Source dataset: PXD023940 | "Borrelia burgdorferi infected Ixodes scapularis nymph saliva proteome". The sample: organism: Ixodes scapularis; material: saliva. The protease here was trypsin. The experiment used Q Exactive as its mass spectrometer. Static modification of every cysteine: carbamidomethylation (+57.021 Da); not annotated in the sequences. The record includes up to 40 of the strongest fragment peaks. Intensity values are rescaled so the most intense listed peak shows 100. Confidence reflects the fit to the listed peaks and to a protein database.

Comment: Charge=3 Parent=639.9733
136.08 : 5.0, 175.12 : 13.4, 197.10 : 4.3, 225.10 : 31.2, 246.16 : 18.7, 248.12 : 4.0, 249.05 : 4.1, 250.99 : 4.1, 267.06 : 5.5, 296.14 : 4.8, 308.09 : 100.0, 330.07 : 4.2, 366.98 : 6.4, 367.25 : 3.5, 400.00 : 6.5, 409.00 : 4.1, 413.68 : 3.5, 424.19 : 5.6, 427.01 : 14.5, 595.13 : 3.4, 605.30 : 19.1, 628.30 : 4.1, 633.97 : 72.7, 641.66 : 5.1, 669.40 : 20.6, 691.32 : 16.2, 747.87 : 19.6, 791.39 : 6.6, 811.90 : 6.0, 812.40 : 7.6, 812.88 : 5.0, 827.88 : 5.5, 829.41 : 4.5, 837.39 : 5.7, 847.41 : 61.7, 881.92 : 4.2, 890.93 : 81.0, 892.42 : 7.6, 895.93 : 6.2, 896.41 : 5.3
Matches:
1) HSAQIGDESFSIRDEAR (prob. 99%)
Modified residues: none
Formula: C79H124N26O30
Calculated mass: 1916.8977 Da
Bond coverage: 8 of 16
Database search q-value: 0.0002
Order not shown by the fragments: G6-D7, E8-E15
Fragment matches: 175.12 y1; 246.16 y2; 605.30 y10^2; 691.32 y12^2; 747.87 y13^2; 811.90 y14^2; 847.41 y15^2; 890.93 y16^2; 225.10 b2; 296.14 b3; 424.19 b4; 829.41 y7-NH3; 881.92 y16-H2O^2; 827.88 b15-H2O^2; 197.10 a2; 633.97 prec-H2O^3; 812.40 y14^2 isotope